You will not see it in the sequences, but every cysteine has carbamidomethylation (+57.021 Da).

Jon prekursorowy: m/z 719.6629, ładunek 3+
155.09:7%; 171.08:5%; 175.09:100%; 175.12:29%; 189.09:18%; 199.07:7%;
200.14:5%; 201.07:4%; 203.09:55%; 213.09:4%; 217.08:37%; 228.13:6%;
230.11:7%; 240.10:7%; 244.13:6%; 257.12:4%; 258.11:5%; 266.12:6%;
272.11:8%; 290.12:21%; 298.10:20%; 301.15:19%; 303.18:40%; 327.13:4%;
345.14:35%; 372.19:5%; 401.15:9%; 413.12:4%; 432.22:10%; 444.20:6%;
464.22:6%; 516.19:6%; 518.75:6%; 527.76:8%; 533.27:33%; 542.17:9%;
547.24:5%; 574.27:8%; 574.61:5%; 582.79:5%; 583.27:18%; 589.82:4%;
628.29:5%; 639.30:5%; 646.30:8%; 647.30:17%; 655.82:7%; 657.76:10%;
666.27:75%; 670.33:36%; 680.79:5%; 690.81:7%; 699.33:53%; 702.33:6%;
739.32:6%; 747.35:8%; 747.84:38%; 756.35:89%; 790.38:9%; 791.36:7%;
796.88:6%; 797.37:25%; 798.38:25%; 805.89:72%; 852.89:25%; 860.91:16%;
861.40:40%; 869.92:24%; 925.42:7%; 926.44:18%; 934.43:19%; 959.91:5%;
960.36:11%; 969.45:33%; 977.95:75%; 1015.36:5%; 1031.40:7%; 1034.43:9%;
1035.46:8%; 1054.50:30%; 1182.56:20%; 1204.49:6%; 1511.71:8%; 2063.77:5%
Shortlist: {"AMSEQVNSQQQQQHTEQR": "99%"}
Formula: C84H137N31O34S; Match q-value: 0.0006; From protein: Ankyrin repeat protein 1 (GL50803_003746, A8B4W8); Location: 438-455; Species: Giardia intestinalis; Observed mass: 2155.967 Da; Residues the ladder does not order: A1-M2
Peak annotations: 175.12: y1 +R; 303.18: y2 +Q; 432.22: y3 +E; 533.27: y4 +T; 670.33: y5 +H; 798.38: y6 +Q; 926.44: y7 +Q; 1054.50: y8 +Q; 527.76: y8++; 1182.56: y9 +Q; 655.82: y10++ +Q; 699.33: y11++ +S; 1511.71: y12 +N; 756.35: y12++; 805.89: y13++ +V; 869.92: y14++ +Q; 934.43: y15++ +E; 977.95: y16++ +S; 203.09: b2 +AM; 290.12: b3 +S; 518.75: y8-H2O++; 582.79: y9-H2O++; 583.27: y9-NH3++; 647.30: y10-NH3++; 690.81: y11-NH3++; 747.35: y12-H2O++; 747.84: y12-NH3++; 796.88: y13-H2O++; 797.37: y13-NH3++; 860.91: y14-H2O++; 861.40: y14-NH3++; 969.45: y16-NH3++; 272.11: b3-H2O; 401.15: b4-H2O; 175.09: a2; 189.09: int. SE-CO; 199.07: int. SE-H2O; 200.14: int. QV-CO; 217.08: int. SE; 228.13: int. QV; 230.11: int. EQ-CO; 240.10: int. EQ-H2O; 257.12: int. QQ; 258.11: int. EQ; 266.12: int. QH; 301.15: int. VNS; 327.13: int. SEQ-H2O; 345.14: int. SEQ

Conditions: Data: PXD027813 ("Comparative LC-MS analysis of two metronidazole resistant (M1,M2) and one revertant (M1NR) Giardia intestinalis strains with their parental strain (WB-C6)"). Sample source (organism): Giardia lamblia ATCC 50803. Recorded for this sample: material: trophozoite cells; medium: TYI-S-33; strain: WB-C6; genotype: parental, metronidazole sensitive. Protease used: trypsin. Spectra were acquired by HCD fragmentation; the instrument was Q Exactive Plus.